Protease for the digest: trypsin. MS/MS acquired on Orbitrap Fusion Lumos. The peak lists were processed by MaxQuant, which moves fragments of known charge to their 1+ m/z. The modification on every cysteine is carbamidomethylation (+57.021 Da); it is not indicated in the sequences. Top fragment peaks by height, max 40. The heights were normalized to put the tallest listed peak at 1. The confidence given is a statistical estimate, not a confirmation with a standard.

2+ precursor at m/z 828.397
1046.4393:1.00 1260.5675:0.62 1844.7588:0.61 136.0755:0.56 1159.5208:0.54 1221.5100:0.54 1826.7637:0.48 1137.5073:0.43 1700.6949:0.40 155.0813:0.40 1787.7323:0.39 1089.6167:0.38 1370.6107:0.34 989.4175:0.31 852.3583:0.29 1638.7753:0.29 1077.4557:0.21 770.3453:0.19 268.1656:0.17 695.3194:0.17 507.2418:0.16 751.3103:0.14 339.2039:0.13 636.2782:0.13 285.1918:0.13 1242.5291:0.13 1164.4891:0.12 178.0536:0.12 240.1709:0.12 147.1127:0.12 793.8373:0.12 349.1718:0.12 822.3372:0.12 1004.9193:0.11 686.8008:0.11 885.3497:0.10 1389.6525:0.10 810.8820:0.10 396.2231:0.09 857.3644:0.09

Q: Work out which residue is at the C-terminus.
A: Lysine, symbol K.

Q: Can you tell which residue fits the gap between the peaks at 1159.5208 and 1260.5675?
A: For a gap of 101.0467, the match is threonine (T), with residue mass 101.0477.

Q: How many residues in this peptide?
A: A total of 16 residues.

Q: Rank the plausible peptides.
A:
1) GPIQTLGHTDESASDK (0.99)

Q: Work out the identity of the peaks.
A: y1 = 147.1127, b2 = 155.0813, a3 = 240.1709, b3 = 268.1656, int PIQ = 339.2039, y3 = 349.1718, b4 = 396.2231, y5 = 507.2418, y6 = 636.2782, y7 = 751.3103, y8 = 852.3583, y9 = 989.4175, y10 = 1046.4393, y11 = 1159.5208, y12 = 1260.5675, y13-H2O = 1370.6107

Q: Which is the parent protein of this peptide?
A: Proliferation marker protein Ki-67 (Mki67, E9PVX6), residues 2744 to 2759.

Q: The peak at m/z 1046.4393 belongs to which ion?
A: Peak m/z 1046.4393 -> y10: the last 10 residues (GHTDESASDK), charge 1+.

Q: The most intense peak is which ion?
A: m/z 1046.4393, ion y10, the last 10 residues (GHTDESASDK), charge 1+.

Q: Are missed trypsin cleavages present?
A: It has none.